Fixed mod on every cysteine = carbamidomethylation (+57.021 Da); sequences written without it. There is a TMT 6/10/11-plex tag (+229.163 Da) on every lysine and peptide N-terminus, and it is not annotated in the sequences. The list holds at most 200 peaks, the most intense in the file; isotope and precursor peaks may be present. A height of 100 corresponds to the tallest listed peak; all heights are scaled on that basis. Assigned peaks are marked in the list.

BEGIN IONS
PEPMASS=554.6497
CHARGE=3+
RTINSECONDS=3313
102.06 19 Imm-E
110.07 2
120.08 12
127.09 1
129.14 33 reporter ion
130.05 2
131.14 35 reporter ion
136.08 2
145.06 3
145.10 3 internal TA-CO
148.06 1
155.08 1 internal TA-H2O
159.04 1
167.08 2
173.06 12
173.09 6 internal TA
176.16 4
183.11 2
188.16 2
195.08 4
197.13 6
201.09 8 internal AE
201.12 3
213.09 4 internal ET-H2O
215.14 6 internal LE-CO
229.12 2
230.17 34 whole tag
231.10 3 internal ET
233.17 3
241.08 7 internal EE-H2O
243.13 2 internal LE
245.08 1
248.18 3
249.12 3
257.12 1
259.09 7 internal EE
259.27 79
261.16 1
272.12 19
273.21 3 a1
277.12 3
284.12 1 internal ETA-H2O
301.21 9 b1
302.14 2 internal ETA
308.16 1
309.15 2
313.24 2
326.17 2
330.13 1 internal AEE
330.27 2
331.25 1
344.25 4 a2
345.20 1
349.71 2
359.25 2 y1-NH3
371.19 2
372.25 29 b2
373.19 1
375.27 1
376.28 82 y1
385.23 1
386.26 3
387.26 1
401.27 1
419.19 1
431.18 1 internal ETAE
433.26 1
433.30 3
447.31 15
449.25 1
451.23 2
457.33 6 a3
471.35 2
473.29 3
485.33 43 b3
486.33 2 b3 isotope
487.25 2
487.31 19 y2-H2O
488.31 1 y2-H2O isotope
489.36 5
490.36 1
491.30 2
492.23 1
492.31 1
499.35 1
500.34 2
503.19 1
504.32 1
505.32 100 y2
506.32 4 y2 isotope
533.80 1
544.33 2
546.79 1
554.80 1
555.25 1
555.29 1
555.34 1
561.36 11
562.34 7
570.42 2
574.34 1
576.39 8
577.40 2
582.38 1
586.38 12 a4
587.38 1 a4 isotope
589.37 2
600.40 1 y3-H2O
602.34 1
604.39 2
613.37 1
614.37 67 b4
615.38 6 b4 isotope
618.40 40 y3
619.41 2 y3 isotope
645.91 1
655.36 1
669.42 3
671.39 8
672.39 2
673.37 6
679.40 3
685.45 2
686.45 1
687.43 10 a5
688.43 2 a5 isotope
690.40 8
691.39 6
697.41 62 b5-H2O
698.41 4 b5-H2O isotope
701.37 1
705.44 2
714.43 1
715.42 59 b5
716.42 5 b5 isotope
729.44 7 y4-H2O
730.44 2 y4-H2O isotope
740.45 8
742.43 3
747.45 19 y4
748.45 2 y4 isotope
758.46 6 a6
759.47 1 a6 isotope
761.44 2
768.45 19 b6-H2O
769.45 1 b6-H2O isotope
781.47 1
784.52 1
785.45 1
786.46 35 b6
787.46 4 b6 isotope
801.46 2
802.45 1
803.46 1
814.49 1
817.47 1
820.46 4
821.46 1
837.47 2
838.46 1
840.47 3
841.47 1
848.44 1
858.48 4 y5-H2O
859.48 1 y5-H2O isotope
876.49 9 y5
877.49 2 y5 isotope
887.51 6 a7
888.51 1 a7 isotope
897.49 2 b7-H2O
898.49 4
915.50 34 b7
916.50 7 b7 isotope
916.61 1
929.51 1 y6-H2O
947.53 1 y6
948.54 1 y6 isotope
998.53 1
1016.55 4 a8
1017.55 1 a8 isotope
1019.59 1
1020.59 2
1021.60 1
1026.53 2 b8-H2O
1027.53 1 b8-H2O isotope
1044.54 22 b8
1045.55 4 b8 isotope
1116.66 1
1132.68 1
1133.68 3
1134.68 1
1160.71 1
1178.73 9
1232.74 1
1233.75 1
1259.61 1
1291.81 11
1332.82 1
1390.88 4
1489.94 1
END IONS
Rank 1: AALETAEEIEK - 99%
Elemental formula: C67[13C]8H126N14[15N]2O25 | Theoretical neutral mass: 1660.9289 Da | Precursor error: -1.0 ppm | Protein: Enoyl-[acyl-carrier-protein] reductase [NADPH] FabL (fabL, P71079) | Location: 41-51 | Taxon: Bacillus subtilis

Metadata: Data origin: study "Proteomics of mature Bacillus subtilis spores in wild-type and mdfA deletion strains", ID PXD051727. This sample is of Bacillus subtilis PY79 origin. Sample conditions: strain: PY79; material: mature spores; extract: high pH reversed-phase peptide fraction; fraction: 1. Enzymatic digestion was performed using trypsin. MS/MS acquired on Orbitrap Fusion.